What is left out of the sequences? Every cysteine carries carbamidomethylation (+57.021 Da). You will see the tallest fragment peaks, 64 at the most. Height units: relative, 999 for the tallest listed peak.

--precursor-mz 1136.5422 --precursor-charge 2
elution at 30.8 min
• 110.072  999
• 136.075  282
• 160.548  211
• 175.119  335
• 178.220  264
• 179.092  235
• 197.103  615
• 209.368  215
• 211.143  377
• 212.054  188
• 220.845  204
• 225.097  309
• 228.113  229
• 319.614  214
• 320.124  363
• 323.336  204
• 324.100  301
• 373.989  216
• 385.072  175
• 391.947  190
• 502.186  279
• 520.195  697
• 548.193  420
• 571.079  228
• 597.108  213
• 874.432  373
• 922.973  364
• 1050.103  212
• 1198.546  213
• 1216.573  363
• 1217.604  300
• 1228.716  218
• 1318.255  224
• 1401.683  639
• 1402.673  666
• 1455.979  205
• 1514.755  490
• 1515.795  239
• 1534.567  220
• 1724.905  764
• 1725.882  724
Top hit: YCSHPLLGQNVENISQQER (90%)
Modified residues: only the fixed ones | Elemental formula: C95H150N30O33S | Precursor mass error: -0.2 ppm | Matched intensity: 43% | Bond coverage: 7 of 18 | Observed mass: 2271.070 Da | Order taken from the database: Y1-C2, S3-H4, P5-L6, G8-Q9, N10-E12, N13-E18
Fragment ions:
• 110.072  999 = immonium H
• 136.075  282 = immonium Y
• 160.548  211 = unknown
• 175.119  335 = y1
• 178.220  264 = unknown
• 179.092  235 = unknown
• 197.103  615 = unknown
• 209.368  215 = unknown
• 211.143  377 = unknown
• 212.054  188 = unknown
• 220.845  204 = unknown
• 225.097  309 = unknown
• 228.113  229 = unknown
• 319.614  214 = unknown
• 320.124  363 = unknown
• 323.336  204 = unknown
• 324.100  301 = b2
• 373.989  216 = unknown
• 385.072  175 = unknown
• 391.947  190 = unknown
• 502.186  279 = unknown
• 520.195  697 = a4
• 548.193  420 = b4
• 571.079  228 = unknown
• 597.108  213 = unknown
• 874.432  373 = y7
• 922.973  364 = y16-NH3++
• 1050.103  212 = unknown
• 1198.546  213 = unknown
• 1216.573  363 = y10
• 1217.604  300 = unknown
• 1228.716  218 = unknown
• 1318.255  224 = unknown
• 1401.683  639 = y12
• 1402.673  666 = unknown
• 1455.979  205 = unknown
• 1514.755  490 = y13
• 1515.795  239 = unknown
• 1534.567  220 = unknown
• 1724.905  764 = y15
• 1725.882  724 = unknown

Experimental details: Recorded for this sample: run type: standard. Fragmentation by HCD. The peptides are synthetic standards.